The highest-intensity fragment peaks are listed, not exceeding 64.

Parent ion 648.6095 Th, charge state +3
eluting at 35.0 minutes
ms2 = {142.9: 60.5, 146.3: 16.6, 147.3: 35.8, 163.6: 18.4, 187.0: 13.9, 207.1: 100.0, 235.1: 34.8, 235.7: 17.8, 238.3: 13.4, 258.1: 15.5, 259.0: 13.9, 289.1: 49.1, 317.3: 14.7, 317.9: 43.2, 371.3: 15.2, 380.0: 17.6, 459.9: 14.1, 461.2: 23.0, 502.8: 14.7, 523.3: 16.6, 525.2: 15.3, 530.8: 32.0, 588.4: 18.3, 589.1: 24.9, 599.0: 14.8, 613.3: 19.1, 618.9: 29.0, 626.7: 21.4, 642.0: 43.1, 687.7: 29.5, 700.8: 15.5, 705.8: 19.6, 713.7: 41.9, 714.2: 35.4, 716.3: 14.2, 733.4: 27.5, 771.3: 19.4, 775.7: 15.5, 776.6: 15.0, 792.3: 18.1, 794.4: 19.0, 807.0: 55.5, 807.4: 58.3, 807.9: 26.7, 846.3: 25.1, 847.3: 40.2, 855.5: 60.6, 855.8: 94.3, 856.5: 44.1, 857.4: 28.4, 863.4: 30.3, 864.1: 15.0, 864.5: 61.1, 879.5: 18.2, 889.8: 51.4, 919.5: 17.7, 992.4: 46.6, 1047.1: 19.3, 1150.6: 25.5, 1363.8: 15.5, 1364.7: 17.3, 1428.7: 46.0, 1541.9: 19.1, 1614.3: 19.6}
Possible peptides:
1. M(ox)SPADGSMC(cam)KAETSQAEK	almost certain
Modified residues: oxidation on M1 and carbamidomethylation on C9
Chemical formula: C75H126N22O32S3
Calculated mass: 1942.8071 Da
Precursor error: -0.2 ppm
Matched intensity: 29%
Cleavages seen: 9 of 17
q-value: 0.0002
Source protein: Spondin-1 (Spon1, Q8VCC9)
Position in protein: 587-604
Order taken from the database: M1-S2, G6-S7, M8-K10, E12-S14, Q15-E17
Interpreted peaks: 207.1 -> a(2), 855.8 -> y(16)++, 807.0 -> y(15)++, 642.0 -> y(11)++, 713.7 -> y(13)++, 147.3 -> y(1), 235.1 -> b(2), 863.4 -> y(8), 846.3 -> y(8)-NH3 or y(16)-H2O++, 771.3 -> y(14)++, 1541.9 -> y(14), 792.3 -> y(7), 258.1 -> y(2)-H2O, 238.3 -> y(4)++

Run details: The material is from Mus musculus. The digesting enzyme was trypsin. The fragment scans are low resolution (about ±0.5 m/z).